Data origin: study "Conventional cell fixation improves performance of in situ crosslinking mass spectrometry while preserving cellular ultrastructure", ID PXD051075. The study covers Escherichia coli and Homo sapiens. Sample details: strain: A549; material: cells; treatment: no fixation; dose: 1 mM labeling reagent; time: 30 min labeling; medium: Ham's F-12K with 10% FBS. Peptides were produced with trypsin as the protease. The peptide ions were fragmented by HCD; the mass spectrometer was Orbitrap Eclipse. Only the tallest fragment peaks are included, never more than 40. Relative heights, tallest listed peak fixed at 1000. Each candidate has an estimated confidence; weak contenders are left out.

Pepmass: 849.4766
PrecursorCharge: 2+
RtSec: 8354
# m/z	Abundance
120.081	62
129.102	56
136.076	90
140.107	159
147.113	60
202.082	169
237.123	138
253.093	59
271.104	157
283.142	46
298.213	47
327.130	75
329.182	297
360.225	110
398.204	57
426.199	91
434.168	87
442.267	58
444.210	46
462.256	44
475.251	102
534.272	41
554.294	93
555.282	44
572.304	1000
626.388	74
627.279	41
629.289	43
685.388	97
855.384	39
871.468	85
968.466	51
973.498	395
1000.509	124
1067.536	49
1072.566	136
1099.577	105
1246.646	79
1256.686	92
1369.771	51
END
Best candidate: SGK(+56.03)LK(+56.03)VPEWVDTVK
Posterior probability: 0.40
Next best: anything else (prob. 0.60)
Ion assignments:
- y1, 147.113
- y4, 462.256
- y8, 973.498
- y9, 1072.566
- y10, 1256.686
- y11, 1369.771
- y11^2+, 685.388
- b3, 329.182
- b4, 442.267
- b5, 626.388
- y1-H2O, 129.102
- internal PEWVD, 627.279